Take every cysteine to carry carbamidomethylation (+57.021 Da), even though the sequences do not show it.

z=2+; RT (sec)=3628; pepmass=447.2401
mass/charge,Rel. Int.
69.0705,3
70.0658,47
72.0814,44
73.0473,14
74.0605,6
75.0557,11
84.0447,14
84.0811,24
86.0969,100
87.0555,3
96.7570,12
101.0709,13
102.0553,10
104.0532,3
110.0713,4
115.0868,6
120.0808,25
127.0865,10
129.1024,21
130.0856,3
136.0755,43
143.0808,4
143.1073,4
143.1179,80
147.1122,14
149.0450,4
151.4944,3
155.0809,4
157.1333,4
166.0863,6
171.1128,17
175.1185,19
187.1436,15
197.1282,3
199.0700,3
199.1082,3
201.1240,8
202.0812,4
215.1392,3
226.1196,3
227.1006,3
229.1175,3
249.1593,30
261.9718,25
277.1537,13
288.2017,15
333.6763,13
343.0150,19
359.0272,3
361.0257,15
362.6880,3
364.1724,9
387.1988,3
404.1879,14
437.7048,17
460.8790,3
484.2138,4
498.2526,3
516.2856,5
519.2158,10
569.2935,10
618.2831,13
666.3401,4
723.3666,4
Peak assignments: [(70.0658, "imm P"), (74.0605, "imm T"), (84.0811, "imm K-NH3"), (86.0969, "imm L/I"), (129.1024, "y1-H2O"), (130.0856, "y1-NH3"), (136.0755, "imm Y"), (143.1179, "a2"), (147.1122, "y1"), (171.1128, "b2"), (226.1196, "internal GPA"), (333.6763, "y6++"), (498.2526, "y4"), (569.2935, "y5"), (666.3401, "y6"), (723.3666, "y7")]
Ranked matches:
1. GIGPAYSTK [0.99]
Modifications: none
Formula: C40H64N10O13
Calculated monoisotopic mass: 892.4654 Da
Precursor mass error: +0.2 ppm
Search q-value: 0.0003
Source protein: Adenylosuccinate synthetase (TRIADDRAFT_26635, B3S0D3)
Measured neutral mass: 892.466 Da

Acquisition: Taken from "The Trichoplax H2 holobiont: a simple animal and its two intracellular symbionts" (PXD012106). Derived from Trichoplax sp. H2. The sample: material: whole animals. Digestion of the proteins employed trypsin. Instrument used: Q Exactive. Fragmentation used: HCD.